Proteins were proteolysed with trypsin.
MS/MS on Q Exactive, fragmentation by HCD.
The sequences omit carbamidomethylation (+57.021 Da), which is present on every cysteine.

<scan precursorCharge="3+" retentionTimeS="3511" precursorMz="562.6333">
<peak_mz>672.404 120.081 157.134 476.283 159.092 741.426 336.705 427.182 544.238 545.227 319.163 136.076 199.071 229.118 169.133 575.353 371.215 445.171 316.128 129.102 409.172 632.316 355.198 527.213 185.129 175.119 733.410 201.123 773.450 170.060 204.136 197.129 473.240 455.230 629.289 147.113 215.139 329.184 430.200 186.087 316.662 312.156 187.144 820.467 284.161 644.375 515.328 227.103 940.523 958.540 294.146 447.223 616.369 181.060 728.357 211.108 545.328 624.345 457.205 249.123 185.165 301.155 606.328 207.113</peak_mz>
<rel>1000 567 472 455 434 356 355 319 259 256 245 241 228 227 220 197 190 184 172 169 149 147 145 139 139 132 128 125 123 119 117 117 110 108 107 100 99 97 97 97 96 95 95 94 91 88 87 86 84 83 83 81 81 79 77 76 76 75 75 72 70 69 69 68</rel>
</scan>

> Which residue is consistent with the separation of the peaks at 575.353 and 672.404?
Gap 97.051: proline (P), residue mass 97.053.

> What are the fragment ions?
  157.134 a2
  159.092 imm. W
  175.119 y1
  185.129 b2
  284.161 internal PVS
  336.705 y6^2+
  445.171 internal WEE
  476.283 y4
  544.238 internal WEEV
  575.353 y5
  629.289 b5
  672.404 y6
  728.357 b6
  773.450 y7
  940.523 y9-H2O
  958.540 y9

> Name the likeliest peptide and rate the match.
1. AIWEEVGQTPVSLTR, 0.99